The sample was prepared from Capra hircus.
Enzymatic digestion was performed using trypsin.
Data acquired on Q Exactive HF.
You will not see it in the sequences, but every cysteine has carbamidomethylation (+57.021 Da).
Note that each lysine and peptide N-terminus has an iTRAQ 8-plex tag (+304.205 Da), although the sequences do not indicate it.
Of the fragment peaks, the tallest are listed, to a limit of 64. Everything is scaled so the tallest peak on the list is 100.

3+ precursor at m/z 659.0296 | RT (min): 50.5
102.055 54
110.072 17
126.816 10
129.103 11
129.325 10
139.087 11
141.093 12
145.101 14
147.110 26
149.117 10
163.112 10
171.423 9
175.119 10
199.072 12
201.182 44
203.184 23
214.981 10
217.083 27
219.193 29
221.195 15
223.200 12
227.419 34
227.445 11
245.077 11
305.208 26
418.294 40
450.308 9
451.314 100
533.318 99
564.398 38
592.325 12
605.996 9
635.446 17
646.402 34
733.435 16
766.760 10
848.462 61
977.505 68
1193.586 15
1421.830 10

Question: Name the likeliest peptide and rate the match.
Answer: LDISDEFSEAIK
Estimated confidence: very strong
Also possible: none close

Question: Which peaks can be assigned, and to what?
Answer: 451.314: y1 | 564.398: y2 | 418.294: b1 | 533.318: b2 | 646.402: b3 | 733.435: b4 | 848.462: b5 | 977.505: b6 | 1193.586: b8-H2O | 245.077: internal-DE | 102.055: E immonium | 305.208: intact tag

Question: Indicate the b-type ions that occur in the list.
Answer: b1, b2, b3, b4, b5 and b6.